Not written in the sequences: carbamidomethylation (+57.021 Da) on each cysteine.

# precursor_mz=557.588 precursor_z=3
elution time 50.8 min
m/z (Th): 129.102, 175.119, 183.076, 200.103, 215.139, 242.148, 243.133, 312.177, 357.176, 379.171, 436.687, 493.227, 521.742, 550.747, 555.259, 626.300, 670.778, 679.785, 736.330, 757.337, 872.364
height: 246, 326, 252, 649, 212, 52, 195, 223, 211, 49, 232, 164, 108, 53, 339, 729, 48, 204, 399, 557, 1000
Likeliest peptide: ERANSAGIDMANEHR (90%)
Elemental formula: C65H107N25O25S
Intensity explained: 64%
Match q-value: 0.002
Taxon: Pseudomonas putida
Order not fixed by the main ion series: E1-A6, N12-E13
Matched peaks: {"y(1)": 175.12, "y(2)": 312.18, "y(4)": 555.26, "y(5)": 626.30, "y(6)": 757.34, "y(6)²⁺": 379.17, "y(7)": 872.36, "y(7)²⁺": 436.69, "y(8)²⁺": 493.23, "y(9)²⁺": 521.74, "internal AGI": 242.15, "internal AGID": 357.18}

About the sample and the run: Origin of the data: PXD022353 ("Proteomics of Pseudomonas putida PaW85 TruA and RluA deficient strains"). Sample from Pseudomonas putida KT2440. The digestion used trypsin. These spectra were measured on LTQ Orbitrap XL.